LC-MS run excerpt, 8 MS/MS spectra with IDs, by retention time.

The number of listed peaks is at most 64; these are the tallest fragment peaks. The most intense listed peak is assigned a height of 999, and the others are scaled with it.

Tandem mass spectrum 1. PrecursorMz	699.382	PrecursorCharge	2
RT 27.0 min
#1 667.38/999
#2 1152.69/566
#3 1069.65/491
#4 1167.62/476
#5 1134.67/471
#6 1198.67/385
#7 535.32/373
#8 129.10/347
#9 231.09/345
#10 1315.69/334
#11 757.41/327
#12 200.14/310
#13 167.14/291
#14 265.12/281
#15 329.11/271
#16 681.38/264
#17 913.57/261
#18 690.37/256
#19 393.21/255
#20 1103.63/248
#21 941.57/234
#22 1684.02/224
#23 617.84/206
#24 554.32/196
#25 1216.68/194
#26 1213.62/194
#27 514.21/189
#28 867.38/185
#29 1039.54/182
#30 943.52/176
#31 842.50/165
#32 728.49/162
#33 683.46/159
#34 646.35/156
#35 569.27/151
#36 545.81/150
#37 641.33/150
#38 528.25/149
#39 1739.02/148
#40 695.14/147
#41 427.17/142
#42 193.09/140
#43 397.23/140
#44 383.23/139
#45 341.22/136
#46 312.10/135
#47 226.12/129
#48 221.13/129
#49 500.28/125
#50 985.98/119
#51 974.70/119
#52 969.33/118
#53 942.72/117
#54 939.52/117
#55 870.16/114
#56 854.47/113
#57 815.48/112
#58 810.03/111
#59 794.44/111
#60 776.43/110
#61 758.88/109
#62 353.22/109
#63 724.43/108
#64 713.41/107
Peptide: TEIREKLAKM[Oxidation]Y
Conf.: high, 99%
Chemical formula: C61H104N16O19S
Theoretical neutral mass: 1396.7384 Da
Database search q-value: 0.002
Organism: Homo sapiens
Order not shown by the fragments: T1-E2, I3-R4, E5-K6, A8-K9
Ions assigned: 231.09 b2, 265.12 y2-CH4SO, 329.11 y2, 393.21 y3-CH4SO, 500.28 b4, 528.25 y4, 535.32 b9++, 641.33 y5, 690.37 prec-H2O++, 757.41 b6, 1069.65 b9, 1198.67 b10-H2O, 1216.68 b10

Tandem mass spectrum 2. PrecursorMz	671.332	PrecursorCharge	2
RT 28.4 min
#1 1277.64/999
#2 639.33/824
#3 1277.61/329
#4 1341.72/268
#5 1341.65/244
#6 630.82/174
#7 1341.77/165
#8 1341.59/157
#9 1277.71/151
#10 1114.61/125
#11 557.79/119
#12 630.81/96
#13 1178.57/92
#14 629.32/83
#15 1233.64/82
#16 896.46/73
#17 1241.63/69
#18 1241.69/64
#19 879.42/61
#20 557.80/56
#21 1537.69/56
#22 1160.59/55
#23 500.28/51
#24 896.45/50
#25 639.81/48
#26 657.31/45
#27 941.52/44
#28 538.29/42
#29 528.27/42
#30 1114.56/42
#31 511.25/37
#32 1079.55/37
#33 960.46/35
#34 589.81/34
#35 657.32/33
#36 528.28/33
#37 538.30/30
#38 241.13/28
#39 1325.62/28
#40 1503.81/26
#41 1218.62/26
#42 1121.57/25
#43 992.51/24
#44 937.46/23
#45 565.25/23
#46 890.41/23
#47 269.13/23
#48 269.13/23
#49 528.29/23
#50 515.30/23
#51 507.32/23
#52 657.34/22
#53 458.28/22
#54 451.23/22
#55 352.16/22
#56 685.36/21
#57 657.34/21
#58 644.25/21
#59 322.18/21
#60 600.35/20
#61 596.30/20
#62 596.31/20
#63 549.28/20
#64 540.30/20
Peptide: RELEEM[Oxidation]RVTY
Conf.: fairly high, 90%
Chemical formula: C56H92N16O20S
Theoretical neutral mass: 1340.6395 Da
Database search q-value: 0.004
Organism: Homo sapiens
Order not shown by the fragments: R1-E4, V8-T9
Ions assigned: 269.13 b2-NH3, 511.25 b4-NH3, 528.28 b4, 538.29 y4, 629.32 a5, 639.33 prec-CH4SO++, 657.32 b5, 879.42 y7-CH4SO, 896.46 b7-CH4SO, 960.46 b7, 1160.59 b9, 1341.65 prec

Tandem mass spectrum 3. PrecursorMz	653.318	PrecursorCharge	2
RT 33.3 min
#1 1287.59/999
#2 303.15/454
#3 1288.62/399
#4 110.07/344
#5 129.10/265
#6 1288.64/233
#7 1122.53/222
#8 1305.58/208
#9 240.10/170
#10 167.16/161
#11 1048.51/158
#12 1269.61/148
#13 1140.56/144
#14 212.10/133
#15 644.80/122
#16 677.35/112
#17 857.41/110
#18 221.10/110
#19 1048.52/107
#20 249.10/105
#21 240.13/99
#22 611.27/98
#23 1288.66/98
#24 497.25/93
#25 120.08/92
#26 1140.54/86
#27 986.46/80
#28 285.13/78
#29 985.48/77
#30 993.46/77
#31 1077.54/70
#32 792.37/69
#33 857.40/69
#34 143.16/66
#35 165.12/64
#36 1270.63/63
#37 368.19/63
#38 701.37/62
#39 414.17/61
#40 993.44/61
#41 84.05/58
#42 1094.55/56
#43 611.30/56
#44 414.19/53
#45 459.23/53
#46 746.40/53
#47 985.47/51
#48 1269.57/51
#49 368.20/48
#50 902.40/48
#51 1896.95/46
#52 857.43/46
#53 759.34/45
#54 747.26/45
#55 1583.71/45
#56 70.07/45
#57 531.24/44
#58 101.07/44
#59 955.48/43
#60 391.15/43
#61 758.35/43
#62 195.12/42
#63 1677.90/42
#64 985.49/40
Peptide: QEKQDFVQHF
Conf.: high, 99%
Chemical formula: C59H84N16O18
Theoretical neutral mass: 1304.6149 Da
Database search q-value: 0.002
Organism: Homo sapiens
Order not shown by the fragments: Q1-E2, K3-Q4, F6-Q8
Ions assigned: 101.07 a1, 110.07 immonium H, 120.08 immonium F, 240.10 b2-H2O, 303.15 y2, 368.19 b3-H2O, 414.17 y3-NH3, 611.27 b5-H2O, 644.80 prec-NH3++, 677.35 y5, 758.35 b6-H2O, 759.34 b6-NH3, 792.37 y6, 857.41 b7-H2O, 902.40 y7-H2O, 985.47 b8-H2O, 986.46 b8-NH3, 1048.52 y8, 1122.53 b9-H2O, 1140.54 b9

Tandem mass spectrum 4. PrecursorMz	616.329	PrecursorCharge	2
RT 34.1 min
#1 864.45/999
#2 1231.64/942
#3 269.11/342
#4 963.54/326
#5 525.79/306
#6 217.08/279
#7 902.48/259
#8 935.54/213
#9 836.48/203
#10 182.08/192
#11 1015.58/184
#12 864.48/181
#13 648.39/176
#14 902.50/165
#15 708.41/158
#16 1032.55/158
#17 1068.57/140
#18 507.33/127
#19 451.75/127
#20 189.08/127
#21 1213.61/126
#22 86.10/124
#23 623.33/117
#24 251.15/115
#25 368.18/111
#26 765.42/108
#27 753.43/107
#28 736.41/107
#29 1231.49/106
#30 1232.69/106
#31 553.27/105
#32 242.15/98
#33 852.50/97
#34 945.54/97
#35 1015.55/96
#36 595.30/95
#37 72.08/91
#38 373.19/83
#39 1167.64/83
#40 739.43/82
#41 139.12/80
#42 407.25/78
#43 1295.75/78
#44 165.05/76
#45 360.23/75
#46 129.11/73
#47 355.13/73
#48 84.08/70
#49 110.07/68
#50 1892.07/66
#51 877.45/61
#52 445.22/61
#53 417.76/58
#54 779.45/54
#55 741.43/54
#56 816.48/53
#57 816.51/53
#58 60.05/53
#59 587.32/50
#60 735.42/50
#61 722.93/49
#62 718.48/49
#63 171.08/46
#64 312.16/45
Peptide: SELHRLQVSY
Conf.: high, 99%
Chemical formula: C54H86N16O17
Theoretical neutral mass: 1230.6357 Da
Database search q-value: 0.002
Organism: Homo sapiens
Order not shown by the fragments: S1-E2
Ions assigned: 72.08 immonium V, 86.10 immonium L/I, 110.07 immonium H, 182.08 y1, 189.08 a2, 217.08 b2, 269.11 y2, 312.16 b3-H2O, 368.18 y3, 451.75 y7++, 525.79 b9++, 623.33 b5, 736.41 b6, 765.42 y6, 836.48 a7, 864.48 b7, 902.48 y7, 935.54 a8, 945.54 b8-H2O, 963.54 b8, 1015.58 y8, 1032.55 b9-H2O

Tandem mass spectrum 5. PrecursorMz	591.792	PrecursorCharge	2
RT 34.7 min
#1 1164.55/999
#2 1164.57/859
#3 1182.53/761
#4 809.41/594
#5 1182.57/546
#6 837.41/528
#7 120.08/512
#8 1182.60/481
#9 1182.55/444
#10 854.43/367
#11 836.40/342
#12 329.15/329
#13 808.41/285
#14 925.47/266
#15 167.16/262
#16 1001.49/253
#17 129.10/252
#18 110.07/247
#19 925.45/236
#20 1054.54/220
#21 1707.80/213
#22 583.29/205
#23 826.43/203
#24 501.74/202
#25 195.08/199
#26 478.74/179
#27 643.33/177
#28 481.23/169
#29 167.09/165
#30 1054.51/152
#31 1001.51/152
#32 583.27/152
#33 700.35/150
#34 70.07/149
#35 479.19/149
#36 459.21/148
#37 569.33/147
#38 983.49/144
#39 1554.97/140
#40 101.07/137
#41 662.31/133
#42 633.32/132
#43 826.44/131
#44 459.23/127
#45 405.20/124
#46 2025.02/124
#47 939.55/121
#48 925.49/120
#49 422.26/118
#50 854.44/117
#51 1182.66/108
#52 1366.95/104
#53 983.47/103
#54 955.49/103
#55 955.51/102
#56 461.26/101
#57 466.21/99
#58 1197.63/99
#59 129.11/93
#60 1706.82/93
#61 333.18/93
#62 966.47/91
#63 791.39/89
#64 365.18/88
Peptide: QEFVRGHFY
Conf.: high, 99%
Chemical formula: C56H75N15O14
Theoretical neutral mass: 1181.5618 Da
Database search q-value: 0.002
Organism: Homo sapiens
Order not shown by the fragments: F3-G6
Ions assigned: 110.07 immonium H, 120.08 immonium F, 129.11 immonium R, 329.15 y2, 466.21 y3, 583.27 prec-NH3++, 643.33 b5-NH3, 662.31 y5-NH3, 700.35 b6-NH3, 826.43 a7, 836.40 b7-H2O, 837.41 b7-NH3, 854.43 b7, 925.47 y7, 983.49 b8-H2O, 1001.49 b8, 1054.51 y8, 1182.57 prec

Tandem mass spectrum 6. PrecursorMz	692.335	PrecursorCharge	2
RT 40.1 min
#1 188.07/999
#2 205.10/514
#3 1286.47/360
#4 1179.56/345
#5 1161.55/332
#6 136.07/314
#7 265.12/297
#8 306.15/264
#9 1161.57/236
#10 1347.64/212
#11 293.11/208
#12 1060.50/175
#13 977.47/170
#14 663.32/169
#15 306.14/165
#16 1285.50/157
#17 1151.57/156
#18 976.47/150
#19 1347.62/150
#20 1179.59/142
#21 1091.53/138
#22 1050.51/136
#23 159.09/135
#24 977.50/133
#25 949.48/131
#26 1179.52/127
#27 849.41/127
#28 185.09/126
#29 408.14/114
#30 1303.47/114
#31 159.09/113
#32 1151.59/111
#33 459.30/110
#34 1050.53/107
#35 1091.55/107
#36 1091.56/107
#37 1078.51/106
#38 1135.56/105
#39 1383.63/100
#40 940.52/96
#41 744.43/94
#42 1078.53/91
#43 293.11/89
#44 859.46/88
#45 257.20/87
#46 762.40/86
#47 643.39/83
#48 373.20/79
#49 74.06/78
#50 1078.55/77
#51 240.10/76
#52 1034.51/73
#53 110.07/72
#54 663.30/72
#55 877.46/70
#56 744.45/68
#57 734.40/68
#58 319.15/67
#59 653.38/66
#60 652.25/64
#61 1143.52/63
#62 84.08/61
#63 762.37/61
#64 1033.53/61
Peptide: YEDVRVSQTTW
Conf.: high, 99%
Chemical formula: C61H90N16O21
Theoretical neutral mass: 1382.6466 Da
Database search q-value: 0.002
Organism: Homo sapiens
Order not shown by the fragments: Y1-E2
Ions assigned: 74.06 immonium T, 136.07 immonium Y, 159.09 immonium W, 205.10 y1, 265.12 a2, 293.11 b2, 306.14 y2, 408.14 b3, 663.32 b5, 762.37 b6, 849.41 b7, 859.46 y7-H2O, 877.46 y7, 977.47 b8, 1060.50 b9-H2O, 1078.51 b9, 1091.55 y9, 1151.57 a10, 1161.55 b10-H2O, 1179.56 b10

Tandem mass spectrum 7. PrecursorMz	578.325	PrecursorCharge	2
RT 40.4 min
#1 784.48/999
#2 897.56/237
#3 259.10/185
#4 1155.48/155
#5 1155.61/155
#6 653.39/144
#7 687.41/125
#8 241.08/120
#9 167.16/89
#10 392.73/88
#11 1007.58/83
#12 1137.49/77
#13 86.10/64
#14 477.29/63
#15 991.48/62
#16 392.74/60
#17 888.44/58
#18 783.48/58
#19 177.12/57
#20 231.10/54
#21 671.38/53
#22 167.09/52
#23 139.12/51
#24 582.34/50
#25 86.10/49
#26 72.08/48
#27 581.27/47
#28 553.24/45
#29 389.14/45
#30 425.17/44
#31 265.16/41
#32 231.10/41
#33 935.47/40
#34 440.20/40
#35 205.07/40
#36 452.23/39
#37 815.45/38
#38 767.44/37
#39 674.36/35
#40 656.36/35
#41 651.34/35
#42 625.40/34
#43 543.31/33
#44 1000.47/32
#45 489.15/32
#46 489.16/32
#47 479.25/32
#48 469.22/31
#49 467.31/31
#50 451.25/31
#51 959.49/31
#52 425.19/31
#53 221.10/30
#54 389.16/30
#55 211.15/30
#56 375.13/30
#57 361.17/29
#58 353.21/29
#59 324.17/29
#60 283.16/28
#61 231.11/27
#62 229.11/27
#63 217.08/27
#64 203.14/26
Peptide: EEIPSRIQAI
Conf.: fairly high, 90%
Chemical formula: C50H86N14O17
Theoretical neutral mass: 1154.6295 Da
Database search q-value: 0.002
Organism: Homo sapiens
Order not shown by the fragments: P4-Q8, A9-I10
Ions assigned: 203.14 y2, 211.15 IP internal, 231.10 a2, 259.10 b2, 392.74 y7++, 582.34 PSRIQ internal, 767.44 y7-NH3, 784.48 y7, 897.56 y8

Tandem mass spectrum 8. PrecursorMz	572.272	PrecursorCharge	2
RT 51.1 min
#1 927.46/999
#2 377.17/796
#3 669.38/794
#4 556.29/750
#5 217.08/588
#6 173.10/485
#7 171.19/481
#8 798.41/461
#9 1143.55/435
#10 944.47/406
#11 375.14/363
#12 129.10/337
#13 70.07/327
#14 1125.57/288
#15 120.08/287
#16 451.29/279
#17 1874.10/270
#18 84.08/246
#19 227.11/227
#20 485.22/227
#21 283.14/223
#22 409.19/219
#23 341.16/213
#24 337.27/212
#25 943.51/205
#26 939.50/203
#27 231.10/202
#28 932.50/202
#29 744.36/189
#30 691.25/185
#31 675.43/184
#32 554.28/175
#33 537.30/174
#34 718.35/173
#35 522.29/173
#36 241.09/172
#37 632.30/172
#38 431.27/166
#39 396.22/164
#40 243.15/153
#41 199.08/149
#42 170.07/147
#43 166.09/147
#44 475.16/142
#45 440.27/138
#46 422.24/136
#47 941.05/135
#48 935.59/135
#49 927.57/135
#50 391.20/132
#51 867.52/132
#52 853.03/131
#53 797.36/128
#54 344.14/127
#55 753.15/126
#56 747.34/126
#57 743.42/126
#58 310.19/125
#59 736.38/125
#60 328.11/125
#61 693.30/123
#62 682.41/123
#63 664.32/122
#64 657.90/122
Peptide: SEEEISRFF
Conf.: high, 99%
Chemical formula: C51H74N12O18
Theoretical neutral mass: 1142.5244 Da
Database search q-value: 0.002
Organism: Homo sapiens
Order not shown by the fragments: S1-E2, S6-F8
Ions assigned: 166.09 y1, 217.08 b2, 328.11 b3-H2O, 391.20 y6-NH3++, 556.29 y4, 669.38 y5, 798.41 y6, 927.46 y7

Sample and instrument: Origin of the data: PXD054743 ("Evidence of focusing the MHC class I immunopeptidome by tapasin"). Material from Homo sapiens was analysed. Sample details: strain: LCL 721.220; material: B-lymphoblast cell line; genotype: HLA-B*44:02 with tapasin; extract: MHC class I immunoaffinity purified peptides, acid eluted; fraction: 5. Protease digestion: not performed. Instrument used: TripleTOF 5600.